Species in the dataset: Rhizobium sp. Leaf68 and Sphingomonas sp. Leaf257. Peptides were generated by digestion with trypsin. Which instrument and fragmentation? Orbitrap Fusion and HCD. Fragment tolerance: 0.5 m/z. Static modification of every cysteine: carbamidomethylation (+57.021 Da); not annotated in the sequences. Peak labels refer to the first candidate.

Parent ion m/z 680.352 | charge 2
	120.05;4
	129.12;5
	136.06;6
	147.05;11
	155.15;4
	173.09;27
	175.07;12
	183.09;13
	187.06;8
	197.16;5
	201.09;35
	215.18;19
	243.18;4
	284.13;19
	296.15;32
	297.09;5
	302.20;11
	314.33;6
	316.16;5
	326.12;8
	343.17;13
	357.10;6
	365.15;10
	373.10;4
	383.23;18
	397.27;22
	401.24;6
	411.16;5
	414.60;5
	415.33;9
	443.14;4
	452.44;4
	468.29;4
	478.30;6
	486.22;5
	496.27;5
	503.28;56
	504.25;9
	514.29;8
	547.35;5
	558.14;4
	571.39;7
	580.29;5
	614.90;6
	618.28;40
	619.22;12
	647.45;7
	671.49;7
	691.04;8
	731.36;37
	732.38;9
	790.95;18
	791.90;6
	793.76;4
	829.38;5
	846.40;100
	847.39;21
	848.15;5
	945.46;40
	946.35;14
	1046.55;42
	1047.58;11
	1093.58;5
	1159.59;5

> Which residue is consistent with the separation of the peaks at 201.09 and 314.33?
A gap of 113.24 fits leucine or isoleucine (L/I), residue mass 113.08.

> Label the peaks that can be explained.
173.09: a2, 175.07: y1, 183.09: b2-18, 201.09: b2, 296.15: b3-18, 314.33: b3, 326.12: y3-17, 343.17: y3, 397.27: b4-18, 415.33: b4, 496.27: b5-18, 503.28: y4, 504.25: y4 M+1, 514.29: b5, 580.29: y10^2, 618.28: y5, 619.22: y5 M+1, 671.49: precursor-18^2, 731.36: y6, 732.38: y6 M+1, 846.40: y7, 847.39: y7 M+1, 945.46: y8, 946.35: y8 M+1, 1046.55: y9, 1047.58: y9 M+1, 1159.59: y10

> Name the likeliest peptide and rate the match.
{"ISLTVDLDCPAR": "secure"}

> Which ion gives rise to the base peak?
m/z 846.40 represents y7, namely the last 7 residues (DLDCPAR), charge 1+.

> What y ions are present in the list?
y1, y3, y4, y5, y6, y7, y8, y9 and y10.

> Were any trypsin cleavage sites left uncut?
Count: 0.

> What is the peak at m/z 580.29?
That's y10^2 at m/z 580.29, in other words the last 10 residues (LTVDLDCPAR), charge 2+.